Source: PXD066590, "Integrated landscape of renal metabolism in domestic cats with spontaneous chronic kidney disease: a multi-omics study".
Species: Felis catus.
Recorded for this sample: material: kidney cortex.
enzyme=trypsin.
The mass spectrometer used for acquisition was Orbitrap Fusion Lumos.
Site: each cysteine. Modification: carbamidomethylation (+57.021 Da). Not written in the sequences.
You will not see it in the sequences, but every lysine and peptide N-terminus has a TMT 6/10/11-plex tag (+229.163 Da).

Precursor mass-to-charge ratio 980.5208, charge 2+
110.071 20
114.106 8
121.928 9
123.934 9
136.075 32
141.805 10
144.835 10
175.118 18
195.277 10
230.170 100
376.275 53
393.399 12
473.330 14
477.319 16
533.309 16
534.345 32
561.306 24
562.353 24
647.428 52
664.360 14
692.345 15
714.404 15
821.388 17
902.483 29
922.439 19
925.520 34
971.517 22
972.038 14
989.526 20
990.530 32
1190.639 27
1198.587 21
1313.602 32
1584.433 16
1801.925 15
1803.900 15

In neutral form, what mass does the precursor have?
A neutral mass of 1959.027 Da follows from (m/z − 1.00728) × 2.

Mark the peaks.
376.275 is y1 +K, 477.319 is y2 +T, 534.345 is y3 +G, 647.428 is y4 +L, 925.520 is y6 +YD, 561.306 is b3 +TTE, 692.345 is b4 +M, 821.388 is b5 +E, 922.439 is b6 +T, 1198.587 is b8 +IY, 1313.602 is b9 +D, 533.309 is a3, 971.517 is precursor-H2O++, 136.075 is immonium Y, 230.170 is tag ion

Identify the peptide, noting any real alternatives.
TTEMETIYDLGTK (0.99)